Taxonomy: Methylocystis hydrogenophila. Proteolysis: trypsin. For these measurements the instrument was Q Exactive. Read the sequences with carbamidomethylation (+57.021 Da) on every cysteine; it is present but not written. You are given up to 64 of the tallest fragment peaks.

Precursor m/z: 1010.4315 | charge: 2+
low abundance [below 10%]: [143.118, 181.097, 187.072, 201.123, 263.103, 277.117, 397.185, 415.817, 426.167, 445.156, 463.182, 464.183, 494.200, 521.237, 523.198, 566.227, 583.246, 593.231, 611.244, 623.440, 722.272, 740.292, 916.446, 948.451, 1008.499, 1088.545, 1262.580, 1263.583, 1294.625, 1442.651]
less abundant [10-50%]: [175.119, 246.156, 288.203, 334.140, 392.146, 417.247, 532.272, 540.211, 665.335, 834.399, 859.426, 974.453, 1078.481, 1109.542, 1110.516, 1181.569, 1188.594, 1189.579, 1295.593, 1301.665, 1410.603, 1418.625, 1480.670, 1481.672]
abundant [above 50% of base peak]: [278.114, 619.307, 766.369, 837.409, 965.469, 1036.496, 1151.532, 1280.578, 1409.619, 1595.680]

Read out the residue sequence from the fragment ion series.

At charge 2+, a precursor m/z of 1010.4315 gives a neutral mass of 2018.848 Da.

y fragments, read from the C-terminus, starting with one water and one proton (19.018):
y1 175.119: +156.101 = R
y2 288.203: +113.084 = L/I
y3 417.247: +129.044 = E
y4 532.272: +115.025 = D
y5 619.307: +87.035 = S
y6 766.369: +147.062 = F
y7 837.409: +71.040 = A
y8 965.469: +128.060 = Q
y9 1036.496: +71.027 = A
y10 1151.532: +115.036 = D
y11 1280.578: +129.046 = E
y12 1409.619: +129.041 = E
y13 1480.670: +71.051 = A
y14 1595.680: +115.010 = D
How far from the last y ion to MH+? 424.18 = unidentified residues

b series, reading in from the N-terminus, initial value a proton (1.007):
b 278.114: +277.107 = a mass that would fit N + Y
b 540.211: +262.097 = a mass that would fit D + F, or M + M
b 611.244: +71.033 = A
b 740.292: +129.048 = E

Between the cleavages of b 278.114 and y 1595.680, by the precursor mass: 147.07 = F

So far the sequence reads <277.107>FDAEEDAQAFSDELR, with masses in place of the unread parts. Any L could be I.

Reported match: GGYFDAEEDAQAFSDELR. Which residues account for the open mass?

277.107: GGY, 277.106 by calculation
The whole peptide comes to 2018.849 Da, against 2018.848 measured.

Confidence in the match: confident, 99%
Peak labels: [(175.12, "y1+"), (187.07, "DA internal"), (263.10, "FD internal"), (278.11, "b3+"), (288.20, "y2+"), (334.14, "FDA internal"), (417.25, "y3+"), (426.17, "YFD internal"), (445.16, "DAEE internal"), (463.18, "FDAE internal"), (532.27, "y4+"), (540.21, "b5+"), (593.23, "b6-H2O+"), (611.24, "b6+"), (619.31, "y5+"), (722.27, "b7-H2O+"), (740.29, "b7+"), (766.37, "y6+"), (837.41, "y7+"), (948.45, "y8-NH3+"), (965.47, "y8+"), (1036.50, "y9+"), (1151.53, "y10+"), (1262.58, "y11-H2O+"), (1263.58, "y11-H2O+ 13C"), (1280.58, "y11+"), (1409.62, "y12+"), (1480.67, "y13+"), (1481.67, "y13+ 13C"), (1595.68, "y14+")]